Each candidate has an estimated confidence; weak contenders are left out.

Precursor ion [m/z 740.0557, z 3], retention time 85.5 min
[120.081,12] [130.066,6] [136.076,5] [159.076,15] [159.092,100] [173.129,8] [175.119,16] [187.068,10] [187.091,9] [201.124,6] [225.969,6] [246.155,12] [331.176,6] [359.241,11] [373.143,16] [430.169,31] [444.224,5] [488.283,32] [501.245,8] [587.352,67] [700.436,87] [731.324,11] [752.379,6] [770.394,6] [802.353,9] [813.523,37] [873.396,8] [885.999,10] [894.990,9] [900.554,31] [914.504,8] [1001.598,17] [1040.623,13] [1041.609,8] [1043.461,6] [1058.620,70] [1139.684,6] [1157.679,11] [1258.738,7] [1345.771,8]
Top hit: DAWGPGFAASTVGTSILVELAR
Certainty: 0.99
Backbone bonds with an ion: 17 of 21
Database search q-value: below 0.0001
From protein: Transferrin receptor protein 1 (C8B, A0A2U9BKI9)
Neutral mass: 2217.145 Da
What each peak is: 175.12 y1 +R | 246.16 y2 +A | 359.24 y3 +L | 488.28 y4 +E | 587.35 y5 +V | 700.44 y6 +L | 813.52 y7 +I | 900.55 y8 +S | 1001.60 y9 +T | 1058.62 y10 +G | 1157.68 y11 +V | 1258.74 y12 +T | 1345.77 y13 +S | 894.99 y18++ | 187.07 b2 +DA | 430.17 b4 +WG | 731.32 b7 +PGF | 802.35 b8 +A | 873.40 b9 +A | 1040.62 y10-H2O | 1139.68 y11-H2O | 886.00 y18-H2O++ | 914.50 y19-H2O++ | 1043.46 b11-H2O | 159.08 a2 | 173.13 internal TV-CO | 201.12 internal TV | 444.22 internal PGFAA | 120.08 imm. F | 159.09 imm. W

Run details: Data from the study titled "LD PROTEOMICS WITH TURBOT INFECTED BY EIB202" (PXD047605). In terms of species, the sample is from Scophthalmus maximus. Recorded for this sample: material: liver lipid droplets; time: 48 hours post-injection; treatment: PBS injection (control). The sample was digested using trypsin. Peptides were fragmented with HCD and the spectra were recorded on Q Exactive HF.